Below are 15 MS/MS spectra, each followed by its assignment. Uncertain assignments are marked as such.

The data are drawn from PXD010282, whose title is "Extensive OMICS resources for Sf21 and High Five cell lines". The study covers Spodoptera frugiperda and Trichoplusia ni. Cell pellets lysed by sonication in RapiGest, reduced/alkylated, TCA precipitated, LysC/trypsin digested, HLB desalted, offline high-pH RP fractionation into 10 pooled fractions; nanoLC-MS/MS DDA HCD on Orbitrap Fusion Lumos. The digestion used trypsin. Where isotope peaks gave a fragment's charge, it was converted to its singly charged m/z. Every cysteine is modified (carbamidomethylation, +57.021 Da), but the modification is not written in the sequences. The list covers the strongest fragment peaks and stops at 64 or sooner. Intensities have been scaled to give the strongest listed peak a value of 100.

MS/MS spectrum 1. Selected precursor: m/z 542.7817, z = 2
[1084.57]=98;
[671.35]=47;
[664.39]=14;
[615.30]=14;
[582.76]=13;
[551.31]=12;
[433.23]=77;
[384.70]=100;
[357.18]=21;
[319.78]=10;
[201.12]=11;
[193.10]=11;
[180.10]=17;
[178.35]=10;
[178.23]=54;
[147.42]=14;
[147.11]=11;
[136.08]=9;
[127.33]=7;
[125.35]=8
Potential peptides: none found
Neutral mass: 1083.549 Da

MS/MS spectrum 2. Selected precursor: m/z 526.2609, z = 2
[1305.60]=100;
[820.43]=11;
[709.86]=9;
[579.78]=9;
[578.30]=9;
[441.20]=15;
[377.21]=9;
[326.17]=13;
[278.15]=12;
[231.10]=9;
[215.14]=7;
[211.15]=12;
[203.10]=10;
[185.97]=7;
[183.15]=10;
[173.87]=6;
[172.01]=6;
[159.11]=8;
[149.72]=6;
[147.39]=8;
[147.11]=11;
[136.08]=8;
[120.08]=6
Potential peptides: no peptide assigned
Neutral mass: 1050.507 Da

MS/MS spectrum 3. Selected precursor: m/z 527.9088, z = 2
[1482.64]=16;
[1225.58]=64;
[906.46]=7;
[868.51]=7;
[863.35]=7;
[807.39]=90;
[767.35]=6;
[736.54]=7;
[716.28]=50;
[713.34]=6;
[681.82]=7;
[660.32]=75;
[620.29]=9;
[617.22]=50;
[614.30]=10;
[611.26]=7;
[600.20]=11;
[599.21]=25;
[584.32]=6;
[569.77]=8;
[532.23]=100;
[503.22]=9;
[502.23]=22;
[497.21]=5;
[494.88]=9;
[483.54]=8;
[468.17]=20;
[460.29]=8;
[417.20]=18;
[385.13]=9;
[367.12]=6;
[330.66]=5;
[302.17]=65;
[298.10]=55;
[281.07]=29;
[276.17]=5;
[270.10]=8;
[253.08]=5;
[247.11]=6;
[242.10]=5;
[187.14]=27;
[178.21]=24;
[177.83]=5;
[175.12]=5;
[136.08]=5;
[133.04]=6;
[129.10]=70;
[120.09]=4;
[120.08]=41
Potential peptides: no peptide assigned
Neutral mass: 1053.803 Da

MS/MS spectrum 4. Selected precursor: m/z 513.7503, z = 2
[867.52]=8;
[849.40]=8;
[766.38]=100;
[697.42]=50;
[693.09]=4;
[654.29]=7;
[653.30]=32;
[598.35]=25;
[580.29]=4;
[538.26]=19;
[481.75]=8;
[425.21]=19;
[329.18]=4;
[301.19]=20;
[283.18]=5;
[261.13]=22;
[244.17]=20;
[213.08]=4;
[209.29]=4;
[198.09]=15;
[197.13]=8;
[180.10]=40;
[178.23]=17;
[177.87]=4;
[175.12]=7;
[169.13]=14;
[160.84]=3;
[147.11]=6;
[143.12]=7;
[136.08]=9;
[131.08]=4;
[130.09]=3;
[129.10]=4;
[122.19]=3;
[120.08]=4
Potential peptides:
1. LM[Oxidation]IDEYAR 0.70
Neutral mass: 1025.486 Da
Identified fragments:
766.38,y6
653.30,y5
261.13,b2
538.26,y4
136.08,immonium Y
197.13,b2-CH4SO
481.75,precursor-CH4SO++
175.12,y1

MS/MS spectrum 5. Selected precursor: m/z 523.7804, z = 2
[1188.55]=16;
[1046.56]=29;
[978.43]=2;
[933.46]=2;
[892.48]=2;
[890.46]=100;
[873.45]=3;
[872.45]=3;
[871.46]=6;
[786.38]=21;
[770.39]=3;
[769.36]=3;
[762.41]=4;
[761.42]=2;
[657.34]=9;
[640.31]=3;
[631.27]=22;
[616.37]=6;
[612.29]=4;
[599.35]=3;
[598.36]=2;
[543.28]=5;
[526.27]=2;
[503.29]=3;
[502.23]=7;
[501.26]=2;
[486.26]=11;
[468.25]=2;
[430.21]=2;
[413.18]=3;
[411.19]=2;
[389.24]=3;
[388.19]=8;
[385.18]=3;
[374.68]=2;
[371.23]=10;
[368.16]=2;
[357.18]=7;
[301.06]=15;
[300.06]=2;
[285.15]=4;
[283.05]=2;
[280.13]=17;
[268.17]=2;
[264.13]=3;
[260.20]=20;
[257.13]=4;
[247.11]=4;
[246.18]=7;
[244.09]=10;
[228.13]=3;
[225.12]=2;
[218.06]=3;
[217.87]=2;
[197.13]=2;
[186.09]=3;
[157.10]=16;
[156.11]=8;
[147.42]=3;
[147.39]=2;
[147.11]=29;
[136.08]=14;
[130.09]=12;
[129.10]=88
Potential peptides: no reliable match
Neutral mass: 1045.546 Da

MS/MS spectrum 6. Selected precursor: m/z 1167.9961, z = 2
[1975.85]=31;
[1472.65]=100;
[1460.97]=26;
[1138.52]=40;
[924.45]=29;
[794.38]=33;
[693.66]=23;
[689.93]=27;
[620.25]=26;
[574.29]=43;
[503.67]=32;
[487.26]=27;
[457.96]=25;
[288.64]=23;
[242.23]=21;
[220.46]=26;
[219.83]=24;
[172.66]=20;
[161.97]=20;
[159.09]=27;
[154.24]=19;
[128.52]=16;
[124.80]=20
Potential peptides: no reliable match
Neutral mass: 2333.978 Da

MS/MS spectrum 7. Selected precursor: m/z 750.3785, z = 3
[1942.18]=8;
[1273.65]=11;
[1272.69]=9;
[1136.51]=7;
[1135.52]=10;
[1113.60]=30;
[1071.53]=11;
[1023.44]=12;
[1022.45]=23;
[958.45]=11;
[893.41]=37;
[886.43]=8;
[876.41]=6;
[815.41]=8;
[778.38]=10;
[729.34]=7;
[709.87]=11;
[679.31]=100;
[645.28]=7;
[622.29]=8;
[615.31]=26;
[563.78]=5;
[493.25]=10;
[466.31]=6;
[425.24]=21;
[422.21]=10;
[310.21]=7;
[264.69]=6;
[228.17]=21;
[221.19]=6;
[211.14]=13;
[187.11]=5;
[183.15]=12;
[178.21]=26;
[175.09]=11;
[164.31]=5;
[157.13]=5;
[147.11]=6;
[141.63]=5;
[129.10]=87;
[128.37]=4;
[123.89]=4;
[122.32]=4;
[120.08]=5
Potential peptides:
1. KSIPIHMVPEHSDYHM[Oxidation]ALK 0.25
2. KSIPIHM[Oxidation]VPEHSDYHMALK 0.20
The site of the modification is ambiguous.
Neutral mass: 2248.114 Da
Identified fragments, taking the likeliest candidate:
129.10,y1-H2O
893.41,y7
778.38,y6
886.43,b15++
876.41,y7-NH3
147.11,y1

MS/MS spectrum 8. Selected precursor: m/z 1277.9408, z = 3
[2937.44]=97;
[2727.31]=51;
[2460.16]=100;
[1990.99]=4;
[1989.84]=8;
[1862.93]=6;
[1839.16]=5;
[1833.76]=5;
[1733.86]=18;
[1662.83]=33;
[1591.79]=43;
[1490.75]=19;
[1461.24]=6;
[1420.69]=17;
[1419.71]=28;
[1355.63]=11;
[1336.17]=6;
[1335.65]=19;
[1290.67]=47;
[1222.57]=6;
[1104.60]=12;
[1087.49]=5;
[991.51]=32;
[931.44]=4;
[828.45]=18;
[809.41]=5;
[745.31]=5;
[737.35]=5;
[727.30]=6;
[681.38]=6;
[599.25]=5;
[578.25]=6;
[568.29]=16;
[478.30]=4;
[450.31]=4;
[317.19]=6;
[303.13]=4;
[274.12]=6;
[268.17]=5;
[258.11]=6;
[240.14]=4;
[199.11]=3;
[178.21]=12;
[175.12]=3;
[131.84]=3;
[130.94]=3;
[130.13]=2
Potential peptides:
1. STSSNTTTDPLGPLPEGWEQAATAEGEIYFINHAAR 0.99
Cleavages seen: 19 of 35; Neutral mass: 3830.801 Da
Identified fragments:
2460.16,y22
2937.44,y27
2727.31,y25
1290.67,y11
1591.79,y14
1662.83,y15
991.51,y8
1419.71,y12
1335.65,y24++
1490.75,y13
828.45,y7
1733.86,y16
1420.69,y26++
568.29,y5
1104.60,y9
1355.63,b14-NH3
317.19,y3
727.30,int(PEGWEQ)
681.38,y6
578.25,b6
258.11,b3-H2O
599.25,int(PEGWE)
1087.49,b11-H2O
737.35,y13-NH3++
268.17,int(PLG)
478.30,int(PLGPL)
303.13,int(SNT)
175.12,y1

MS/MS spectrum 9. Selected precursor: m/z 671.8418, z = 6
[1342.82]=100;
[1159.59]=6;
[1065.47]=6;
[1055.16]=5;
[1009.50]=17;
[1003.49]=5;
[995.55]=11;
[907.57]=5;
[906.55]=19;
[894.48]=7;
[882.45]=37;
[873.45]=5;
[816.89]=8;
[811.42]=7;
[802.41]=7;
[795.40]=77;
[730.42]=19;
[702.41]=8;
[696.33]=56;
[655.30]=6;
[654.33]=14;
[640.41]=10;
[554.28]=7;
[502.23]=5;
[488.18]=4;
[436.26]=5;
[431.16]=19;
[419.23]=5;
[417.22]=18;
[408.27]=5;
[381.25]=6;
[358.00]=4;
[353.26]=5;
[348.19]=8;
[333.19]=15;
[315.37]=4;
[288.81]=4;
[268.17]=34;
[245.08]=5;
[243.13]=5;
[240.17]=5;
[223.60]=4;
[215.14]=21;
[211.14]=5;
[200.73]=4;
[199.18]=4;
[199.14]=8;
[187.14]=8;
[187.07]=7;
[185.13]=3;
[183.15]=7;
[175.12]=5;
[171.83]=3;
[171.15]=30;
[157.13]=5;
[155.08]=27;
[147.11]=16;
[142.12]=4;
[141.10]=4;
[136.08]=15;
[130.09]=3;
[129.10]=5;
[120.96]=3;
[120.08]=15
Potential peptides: no confident match
Neutral mass: 4025.007 Da

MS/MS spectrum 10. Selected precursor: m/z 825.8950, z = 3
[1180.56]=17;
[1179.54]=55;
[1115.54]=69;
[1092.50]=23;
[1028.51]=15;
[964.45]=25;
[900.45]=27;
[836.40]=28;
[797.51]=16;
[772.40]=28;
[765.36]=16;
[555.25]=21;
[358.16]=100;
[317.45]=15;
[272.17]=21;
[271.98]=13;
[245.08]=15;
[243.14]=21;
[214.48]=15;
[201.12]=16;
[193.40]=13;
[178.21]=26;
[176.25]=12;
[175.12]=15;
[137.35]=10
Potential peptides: not identified
Neutral mass: 2474.663 Da

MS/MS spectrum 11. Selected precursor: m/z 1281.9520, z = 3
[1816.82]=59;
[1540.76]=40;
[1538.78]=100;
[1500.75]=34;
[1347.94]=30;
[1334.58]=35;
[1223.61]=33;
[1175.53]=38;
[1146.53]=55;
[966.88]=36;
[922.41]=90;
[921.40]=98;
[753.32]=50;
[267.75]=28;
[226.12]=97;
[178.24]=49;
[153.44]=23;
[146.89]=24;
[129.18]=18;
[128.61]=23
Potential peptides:
1. RASFVETGFVETLTPQYTPGQSITSPQPAGSSMEDK 0.60
Neutral mass: 3842.834 Da
Identified fragments:
1538.78,b14
921.40,y9
226.12,int(PQ)
1816.82,y18
1146.53,y11
753.32,y7
1334.58,y13
1223.61,b11

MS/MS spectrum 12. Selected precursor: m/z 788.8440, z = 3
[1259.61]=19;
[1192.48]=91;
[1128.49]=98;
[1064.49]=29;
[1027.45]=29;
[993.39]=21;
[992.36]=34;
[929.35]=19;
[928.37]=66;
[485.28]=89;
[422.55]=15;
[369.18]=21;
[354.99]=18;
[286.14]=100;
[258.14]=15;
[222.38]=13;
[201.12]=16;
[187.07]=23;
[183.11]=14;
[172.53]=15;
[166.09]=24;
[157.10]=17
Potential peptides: no peptide assigned
Neutral mass: 2363.510 Da

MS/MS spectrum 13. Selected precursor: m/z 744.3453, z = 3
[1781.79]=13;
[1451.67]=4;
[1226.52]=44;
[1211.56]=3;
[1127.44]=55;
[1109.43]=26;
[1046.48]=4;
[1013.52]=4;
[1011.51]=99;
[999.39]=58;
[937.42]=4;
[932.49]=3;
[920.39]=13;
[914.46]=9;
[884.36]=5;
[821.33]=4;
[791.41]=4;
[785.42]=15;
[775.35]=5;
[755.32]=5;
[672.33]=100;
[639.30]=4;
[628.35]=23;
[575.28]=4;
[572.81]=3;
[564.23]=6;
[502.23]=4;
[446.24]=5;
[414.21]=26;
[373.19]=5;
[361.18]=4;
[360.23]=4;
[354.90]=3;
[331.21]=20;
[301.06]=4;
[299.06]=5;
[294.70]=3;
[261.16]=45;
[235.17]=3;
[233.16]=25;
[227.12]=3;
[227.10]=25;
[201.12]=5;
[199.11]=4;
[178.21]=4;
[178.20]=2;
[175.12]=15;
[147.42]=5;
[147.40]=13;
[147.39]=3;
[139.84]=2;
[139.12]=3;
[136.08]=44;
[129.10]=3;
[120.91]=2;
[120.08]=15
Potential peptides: unidentified
Neutral mass: 2230.014 Da

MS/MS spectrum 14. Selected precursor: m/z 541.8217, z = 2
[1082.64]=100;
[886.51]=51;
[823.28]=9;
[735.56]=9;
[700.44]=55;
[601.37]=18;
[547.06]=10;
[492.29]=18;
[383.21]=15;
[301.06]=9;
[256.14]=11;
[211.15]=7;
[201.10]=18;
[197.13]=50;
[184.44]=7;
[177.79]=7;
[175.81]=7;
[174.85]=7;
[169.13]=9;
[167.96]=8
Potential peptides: unassigned
Neutral mass: 1081.629 Da

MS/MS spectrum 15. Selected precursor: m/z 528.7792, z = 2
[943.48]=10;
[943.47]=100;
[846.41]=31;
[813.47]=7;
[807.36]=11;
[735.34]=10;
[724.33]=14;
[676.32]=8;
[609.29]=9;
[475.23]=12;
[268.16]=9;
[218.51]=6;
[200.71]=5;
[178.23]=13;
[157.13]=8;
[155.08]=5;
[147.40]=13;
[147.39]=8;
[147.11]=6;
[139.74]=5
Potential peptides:
1. LPGLTNGPCK 0.95
Cleavages seen: 4 of 9; Species: Trichoplusia ni; Neutral mass: 1055.544 Da
Identified fragments:
943.47,y9
846.41,y8
268.16,b3
147.11,y1
155.08,int(PG)